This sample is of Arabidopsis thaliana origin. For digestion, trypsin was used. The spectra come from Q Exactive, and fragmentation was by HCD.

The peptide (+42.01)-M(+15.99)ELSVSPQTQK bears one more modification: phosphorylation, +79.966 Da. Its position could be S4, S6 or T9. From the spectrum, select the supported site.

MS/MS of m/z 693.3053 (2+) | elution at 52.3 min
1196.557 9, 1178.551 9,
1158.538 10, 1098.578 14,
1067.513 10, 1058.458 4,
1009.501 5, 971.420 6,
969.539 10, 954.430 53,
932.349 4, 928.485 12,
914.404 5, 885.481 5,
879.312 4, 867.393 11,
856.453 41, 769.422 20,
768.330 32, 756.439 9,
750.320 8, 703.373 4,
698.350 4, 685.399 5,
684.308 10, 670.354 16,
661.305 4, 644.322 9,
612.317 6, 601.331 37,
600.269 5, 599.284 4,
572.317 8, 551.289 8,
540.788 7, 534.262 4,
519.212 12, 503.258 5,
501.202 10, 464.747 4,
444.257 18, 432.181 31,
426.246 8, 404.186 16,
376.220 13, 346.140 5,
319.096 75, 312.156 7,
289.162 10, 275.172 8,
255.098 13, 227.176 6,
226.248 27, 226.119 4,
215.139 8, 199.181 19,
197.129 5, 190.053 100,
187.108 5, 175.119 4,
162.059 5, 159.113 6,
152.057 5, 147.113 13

Site: S6. Peptide: (+42.01)-M(+15.99)ELSVS(+79.97)PQTQK. For b_4 at 519.212, y_6 at 768.330 and y_7 at 867.393, S6 gives a match and placement on S4 gives none. The signal assigned to y_3 at 376.220 and y_5 at 601.331 is compatible with S6 and not with T9.

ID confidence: very high, 99%
Peak annotations:
* 147.113 = y_1
* 275.172 = y_2
* 376.220 = y_3
* 601.331 = y_5
* 768.330 = y_6
* 867.393 = y_7
* 954.430 = y_8
* 1067.513 = y_9
* 534.262 = y_9 2+
* 1196.557 = y_10
* 190.053 = b_1
* 319.096 = b_2
* 432.181 = b_3
* 519.212 = b_4
* 670.354 = y_6-H3PO4
* 750.320 = y_6-H2O
* 769.422 = y_7-H3PO4
* 856.453 = y_8-H3PO4
* 969.539 = y_9-H3PO4
* 1098.578 = y_10-H3PO4
* 1178.551 = y_10-H2O
* 255.098 = b_2-CH4SO
* 501.202 = b_4-H2O
* 600.269 = b_5-H2O
* 162.059 = a_1
* 404.186 = a_3
* 644.322 = prec-H3PO4 2+
* 661.305 = prec-CH4SO 2+
* 159.113 = int SV-CO
* 187.108 = int SV
* 226.119 = int PQ